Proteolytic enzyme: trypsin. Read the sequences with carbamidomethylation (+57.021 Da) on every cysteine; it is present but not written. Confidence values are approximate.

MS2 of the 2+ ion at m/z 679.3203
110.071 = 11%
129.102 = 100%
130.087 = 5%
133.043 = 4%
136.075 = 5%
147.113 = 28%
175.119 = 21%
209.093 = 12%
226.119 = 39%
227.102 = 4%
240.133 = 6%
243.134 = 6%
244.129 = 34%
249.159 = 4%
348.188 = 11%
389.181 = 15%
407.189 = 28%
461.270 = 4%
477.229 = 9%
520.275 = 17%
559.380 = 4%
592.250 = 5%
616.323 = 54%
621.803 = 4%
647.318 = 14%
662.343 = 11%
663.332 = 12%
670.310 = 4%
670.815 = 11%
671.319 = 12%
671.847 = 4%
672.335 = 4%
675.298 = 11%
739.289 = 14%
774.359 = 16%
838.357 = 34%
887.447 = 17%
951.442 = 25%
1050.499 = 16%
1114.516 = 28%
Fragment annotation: 129.102 = y1-H2O, 130.087 = y1-NH3, 136.075 = imm Y, 147.113 = y1, 226.119 = b2-H2O, 227.102 = b2-NH3, 244.129 = b2, 348.188 = y3, 389.181 = b3-H2O, 407.189 = b3, 477.229 = y4, 520.275 = b4, 592.250 = y5, 621.803 = y10++, 647.318 = precursor-CH4SO++, 670.310 = precursor-H2O++, 670.815 = precursor-NH3++, 671.319 = precursor-NH3++ isotope, 739.289 = y6, 774.359 = y7-CH4SO, 838.357 = y7, 887.447 = y8-CH4SO, 951.442 = y8, 1114.516 = y9
Rank 1: DKYIVM(ox)DENSK
Confidence: high, 99%
Modifications: oxidation on M6
Intensity explained: 72%
Backbone bonds with an ion: 9 of 10
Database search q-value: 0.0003
Order not shown by the fragments: N9-S10